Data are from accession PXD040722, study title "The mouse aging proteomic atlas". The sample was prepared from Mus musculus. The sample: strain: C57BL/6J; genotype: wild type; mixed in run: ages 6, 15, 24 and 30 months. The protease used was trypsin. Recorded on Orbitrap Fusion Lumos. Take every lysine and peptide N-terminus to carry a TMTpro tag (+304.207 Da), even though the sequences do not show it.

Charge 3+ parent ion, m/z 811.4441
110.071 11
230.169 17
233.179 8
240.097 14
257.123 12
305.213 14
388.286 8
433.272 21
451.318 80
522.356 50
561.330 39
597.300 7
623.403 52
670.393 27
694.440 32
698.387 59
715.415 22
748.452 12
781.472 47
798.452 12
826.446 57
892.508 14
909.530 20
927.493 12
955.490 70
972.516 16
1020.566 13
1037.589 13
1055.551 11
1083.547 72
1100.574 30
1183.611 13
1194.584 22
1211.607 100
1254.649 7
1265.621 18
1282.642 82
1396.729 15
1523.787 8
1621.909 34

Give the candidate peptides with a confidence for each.
QQHQEQQALQQSATAK (firm)

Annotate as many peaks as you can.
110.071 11 H immonium
230.169 17 unknown
233.179 8 unknown
240.097 14 unknown
257.123 12 QQ internal
305.213 14 intact tag
388.286 8 unknown
433.272 21 b1
451.318 80 y1
522.356 50 y2
561.330 39 b2
597.300 7 b7-H2O++
623.403 52 y3
670.393 27 a3
694.440 32 y4
698.387 59 b3
715.415 22 unknown
748.452 12 unknown
781.472 47 y5
798.452 12 a4
826.446 57 b4
892.508 14 y6-NH3
909.530 20 y6
927.493 12 y14-H2O++
955.490 70 b5
972.516 16 unknown
1020.566 13 y7-NH3
1037.589 13 y7
1055.551 11 a6
1083.547 72 b6
1100.574 30 unknown
1183.611 13 a7
1194.584 22 b7-NH3
1211.607 100 b7
1254.649 7 a8
1265.621 18 b8-NH3
1282.642 82 b8
1396.729 15 unknown
1523.787 8 b10
1621.909 34 unknown

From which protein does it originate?
Early endosome antigen 1 (Eea1, Q8BL66), residues 488 to 503.

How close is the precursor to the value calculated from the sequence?
From the calculated m/z, 811.4428, an error of +1.6 ppm follows.